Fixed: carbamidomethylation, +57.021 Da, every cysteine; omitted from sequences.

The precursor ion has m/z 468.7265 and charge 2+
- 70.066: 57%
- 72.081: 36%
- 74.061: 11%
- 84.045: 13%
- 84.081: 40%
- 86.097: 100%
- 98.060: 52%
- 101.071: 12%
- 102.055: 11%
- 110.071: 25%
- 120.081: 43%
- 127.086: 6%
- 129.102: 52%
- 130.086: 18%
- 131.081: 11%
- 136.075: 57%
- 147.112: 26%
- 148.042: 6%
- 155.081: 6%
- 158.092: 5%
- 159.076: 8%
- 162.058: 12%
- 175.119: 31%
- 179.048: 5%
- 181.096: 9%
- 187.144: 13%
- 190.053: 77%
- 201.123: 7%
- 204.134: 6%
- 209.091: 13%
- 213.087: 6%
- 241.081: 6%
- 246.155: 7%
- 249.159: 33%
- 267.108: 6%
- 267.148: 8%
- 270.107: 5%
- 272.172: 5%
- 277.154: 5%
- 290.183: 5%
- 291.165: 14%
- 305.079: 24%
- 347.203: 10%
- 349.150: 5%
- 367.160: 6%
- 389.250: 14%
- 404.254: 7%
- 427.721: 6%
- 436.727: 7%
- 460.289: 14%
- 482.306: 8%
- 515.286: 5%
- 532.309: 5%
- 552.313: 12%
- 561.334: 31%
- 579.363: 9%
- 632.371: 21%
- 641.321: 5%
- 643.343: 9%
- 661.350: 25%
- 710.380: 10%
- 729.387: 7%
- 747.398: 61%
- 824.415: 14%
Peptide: (+42.01)-M(+15.99)DATLTAR
Estimated confidence: 99%
Mods: acetylation on the N-terminus and oxidation on M1 | Molecular formula: C37H65N11O15S | Intensity explained: 36% | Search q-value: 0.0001 | Protein match: Alanine--tRNA ligase, cytoplasmic (Aars1, Q8BGQ7) | Precursor neutral mass: 935.438 Da | Residues whose order the peaks leave open: none
Peak annotations: imm T 74.061; imm L/I 86.097; y1-NH3 158.092; a1 162.058; y1 175.119; b1 190.053; b2-CH4SO 241.081; y2 246.155; b2 305.079; y3 347.203; precursor-CH4SO(2+) 436.727; y4 460.289; y5 561.334; y6 632.371; y7-H2O 729.387; y7 747.398
Probably co-isolated: LYEQLSGK/2 at m/z 469.25, with y1 147.112; y2 204.134; b2 277.154; y3 291.165; y5 532.309; y6 661.350; y7 824.415

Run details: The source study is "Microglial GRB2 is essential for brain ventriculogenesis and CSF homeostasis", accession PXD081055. Source species: Mus musculus. Sample details: material: whole brain; genotype: microglia-specific Grb2 knockout (Cx3cr1-Cre Grb2 fl/fl); health: hydrocephalus. Enzyme used for proteolysis: trypsin. The instrument in this experiment was Q Exactive Plus; ions were fragmented by HCD.